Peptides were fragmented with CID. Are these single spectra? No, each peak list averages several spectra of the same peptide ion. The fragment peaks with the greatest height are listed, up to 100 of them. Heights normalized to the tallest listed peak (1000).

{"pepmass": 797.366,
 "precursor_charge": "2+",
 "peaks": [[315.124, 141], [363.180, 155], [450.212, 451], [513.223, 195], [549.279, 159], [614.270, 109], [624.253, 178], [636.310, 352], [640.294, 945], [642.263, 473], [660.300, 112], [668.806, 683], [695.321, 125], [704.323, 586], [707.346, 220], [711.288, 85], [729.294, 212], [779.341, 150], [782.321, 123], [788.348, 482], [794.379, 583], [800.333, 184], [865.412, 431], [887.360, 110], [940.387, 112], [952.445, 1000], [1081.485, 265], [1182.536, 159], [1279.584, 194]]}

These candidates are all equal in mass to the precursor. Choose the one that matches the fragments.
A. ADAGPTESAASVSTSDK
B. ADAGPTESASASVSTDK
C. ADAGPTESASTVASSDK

Answer: B (ADAGPTESASASVSTDK).

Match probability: 99%
Peaks accounted for: 363.180 is y3 | 450.212 is y4 | 549.279 is y5 | 636.310 is y6 | 707.346 is y7 | 794.379 is y8 | 865.412 is y9 | 952.445 is y10 | 1081.485 is y11 | 1182.536 is y12 | 1279.584 is y13 | 640.294 is y13^2+ | 668.806 is y14^2+ | 704.323 is y15^2+ | 315.124 is b4 | 513.223 is b6 | 642.263 is b7 | 729.294 is b8 | 800.333 is b9 | 887.360 is b10 | 695.321 is y15-H2O^2+ | 624.253 is b7-H2O | 711.288 is b8-H2O | 782.321 is b9-H2O | 940.387 is b11-H2O | 614.270 is a7 | 788.348 is precursor-H2O^2+